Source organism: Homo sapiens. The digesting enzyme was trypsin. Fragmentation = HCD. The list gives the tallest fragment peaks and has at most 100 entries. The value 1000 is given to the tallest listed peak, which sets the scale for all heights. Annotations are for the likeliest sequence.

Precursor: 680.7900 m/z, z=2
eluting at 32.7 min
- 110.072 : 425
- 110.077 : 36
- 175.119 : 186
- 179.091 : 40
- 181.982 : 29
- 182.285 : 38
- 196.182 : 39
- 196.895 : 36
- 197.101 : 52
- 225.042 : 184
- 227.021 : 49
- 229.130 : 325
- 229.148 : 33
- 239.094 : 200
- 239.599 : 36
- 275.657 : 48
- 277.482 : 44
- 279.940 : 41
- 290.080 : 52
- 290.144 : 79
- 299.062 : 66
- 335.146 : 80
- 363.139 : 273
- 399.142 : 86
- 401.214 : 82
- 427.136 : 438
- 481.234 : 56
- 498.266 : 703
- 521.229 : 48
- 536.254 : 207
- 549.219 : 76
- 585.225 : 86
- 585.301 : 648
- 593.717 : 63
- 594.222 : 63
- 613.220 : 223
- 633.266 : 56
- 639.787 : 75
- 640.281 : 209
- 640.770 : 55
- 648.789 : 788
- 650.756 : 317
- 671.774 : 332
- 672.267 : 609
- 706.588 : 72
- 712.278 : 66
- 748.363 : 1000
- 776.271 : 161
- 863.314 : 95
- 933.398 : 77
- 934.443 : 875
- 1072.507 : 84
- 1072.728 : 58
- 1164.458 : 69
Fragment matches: 110.072 (immonium H), 175.119 (y1), 290.080 (b2), 399.142 (a3), 401.214 (y3), 427.136 (b3), 481.234 (y4-NH3), 498.266 (y4), 536.254 (y8++), 585.225 (b9-NH3++), 585.301 (y5), 613.220 (b4), 748.363 (y6), 863.314 (b6), 934.443 (y7)
Top hit: [Carbamyl]-N[Deamidated]MHWYSPPER
Chance of being right: 99%
Elemental formula: C60H81N17O18S
Calculated monoisotopic mass: 1359.5666 Da
Error: -0.9 ppm
Share of listed intensity explained: 51%
Backbone bonds with an ion: 7 of 9
From protein: Claudin domain-containing protein 1 (CLDND1, Q9NY35)
Position in protein: 87-96
Species: Homo sapiens